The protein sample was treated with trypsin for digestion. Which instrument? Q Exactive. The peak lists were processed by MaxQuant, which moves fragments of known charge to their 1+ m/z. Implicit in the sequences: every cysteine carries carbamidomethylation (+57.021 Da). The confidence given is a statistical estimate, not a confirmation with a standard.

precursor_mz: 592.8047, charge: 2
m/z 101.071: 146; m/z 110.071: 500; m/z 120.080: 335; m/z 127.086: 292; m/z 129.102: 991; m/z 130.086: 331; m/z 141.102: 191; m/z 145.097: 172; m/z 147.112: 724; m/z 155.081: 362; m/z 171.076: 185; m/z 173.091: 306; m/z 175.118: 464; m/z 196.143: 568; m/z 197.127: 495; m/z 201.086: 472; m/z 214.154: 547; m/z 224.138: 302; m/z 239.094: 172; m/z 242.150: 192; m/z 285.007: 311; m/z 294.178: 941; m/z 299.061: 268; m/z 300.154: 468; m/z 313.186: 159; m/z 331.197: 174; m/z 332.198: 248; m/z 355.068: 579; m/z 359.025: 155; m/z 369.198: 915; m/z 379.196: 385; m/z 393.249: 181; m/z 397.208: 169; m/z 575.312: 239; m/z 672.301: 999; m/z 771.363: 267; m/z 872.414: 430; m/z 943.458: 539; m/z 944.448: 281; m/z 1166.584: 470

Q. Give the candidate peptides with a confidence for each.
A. QLATVSTDGHR (0.99)

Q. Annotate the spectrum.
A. 101.07 is a1 | 110.07 is imm. H | 175.12 is y1 | 214.15 is a2 | 224.14 is b2-H2O | 242.15 is b2 | 313.19 is b3 | 369.20 is y3 | 397.21 is b4-NH3 | 672.30 is y6 | 771.36 is y7 | 872.41 is y8 | 943.46 is y9

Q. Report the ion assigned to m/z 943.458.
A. m/z 943.458 is labelled y9, which refers to the last 9 residues (ATVSTDGHR), charge 1+.